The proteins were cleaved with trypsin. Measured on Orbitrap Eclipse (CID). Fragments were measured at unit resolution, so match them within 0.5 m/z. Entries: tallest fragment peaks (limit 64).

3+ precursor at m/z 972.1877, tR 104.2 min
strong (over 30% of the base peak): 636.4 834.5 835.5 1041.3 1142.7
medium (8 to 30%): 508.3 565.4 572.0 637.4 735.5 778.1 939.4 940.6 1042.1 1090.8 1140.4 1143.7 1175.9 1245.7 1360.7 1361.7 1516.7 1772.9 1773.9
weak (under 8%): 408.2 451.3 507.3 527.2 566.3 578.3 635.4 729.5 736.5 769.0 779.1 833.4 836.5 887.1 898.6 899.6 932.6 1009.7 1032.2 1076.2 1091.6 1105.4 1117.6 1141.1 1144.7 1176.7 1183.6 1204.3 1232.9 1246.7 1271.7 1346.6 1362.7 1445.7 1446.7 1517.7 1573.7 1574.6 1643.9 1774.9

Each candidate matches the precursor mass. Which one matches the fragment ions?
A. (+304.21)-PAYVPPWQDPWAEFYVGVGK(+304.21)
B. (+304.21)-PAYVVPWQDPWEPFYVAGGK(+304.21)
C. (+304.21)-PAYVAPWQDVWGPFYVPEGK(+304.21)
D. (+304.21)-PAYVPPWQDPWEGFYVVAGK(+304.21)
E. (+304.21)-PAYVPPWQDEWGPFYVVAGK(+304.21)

Answer: B, (+304.21)-PAYVVPWQDPWEPFYVAGGK(+304.21).

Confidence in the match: 0.99
Fragment ions:
451.3	y1
508.3	y2
565.4	y3
566.3	y3 isotope
572.0	y8++
636.4	y4 or b3
735.5	y5 or b4
769.0	y11-H2O++
778.1	y11++
834.5	b5
887.1	b12++
898.6	y6
899.6	y13++
1032.2	y15-H2O++
1041.3	y15++
1090.8	y16++ or b15++
1117.6	b7
1140.4	y17++ or b16++
1142.7	y8
1143.7	y8 isotope
1175.9	b17++
1204.3	b18++
1232.9	b19++
1245.7	b8
1246.7	b8 isotope
1271.7	y9
1360.7	b9
1361.7	b9 isotope
1643.9	b11
1772.9	b12
1773.9	b12 isotope